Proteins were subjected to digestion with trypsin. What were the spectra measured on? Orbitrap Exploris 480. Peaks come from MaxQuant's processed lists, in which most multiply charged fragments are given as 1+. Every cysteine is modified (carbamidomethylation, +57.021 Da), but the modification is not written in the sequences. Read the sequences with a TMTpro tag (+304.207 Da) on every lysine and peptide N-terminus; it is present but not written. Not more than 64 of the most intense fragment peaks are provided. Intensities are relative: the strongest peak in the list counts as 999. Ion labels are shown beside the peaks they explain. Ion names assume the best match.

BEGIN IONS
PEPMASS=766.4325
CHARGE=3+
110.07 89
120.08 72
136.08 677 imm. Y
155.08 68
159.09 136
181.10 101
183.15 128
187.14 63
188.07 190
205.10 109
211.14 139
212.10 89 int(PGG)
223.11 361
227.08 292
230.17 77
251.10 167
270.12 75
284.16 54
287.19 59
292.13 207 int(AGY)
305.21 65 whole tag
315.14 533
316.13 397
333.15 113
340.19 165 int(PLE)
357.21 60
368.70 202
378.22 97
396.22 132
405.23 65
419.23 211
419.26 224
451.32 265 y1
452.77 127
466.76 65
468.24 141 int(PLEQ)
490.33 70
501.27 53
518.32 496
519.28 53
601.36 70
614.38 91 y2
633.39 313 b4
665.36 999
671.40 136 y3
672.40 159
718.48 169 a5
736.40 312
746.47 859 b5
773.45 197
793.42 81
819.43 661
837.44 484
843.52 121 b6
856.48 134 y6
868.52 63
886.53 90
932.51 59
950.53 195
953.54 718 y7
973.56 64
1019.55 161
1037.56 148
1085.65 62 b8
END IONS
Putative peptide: SLAGLPLEQMPGGAGYK 99%
Formula: C91[13C]14H171N21[15N]4O29S
Bonds covered: 9 of 16
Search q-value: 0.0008
Termini: one end was not made by the enzyme
Stretches of unproven order: S1-G4, L7-E8, Q9-M10, G12-A14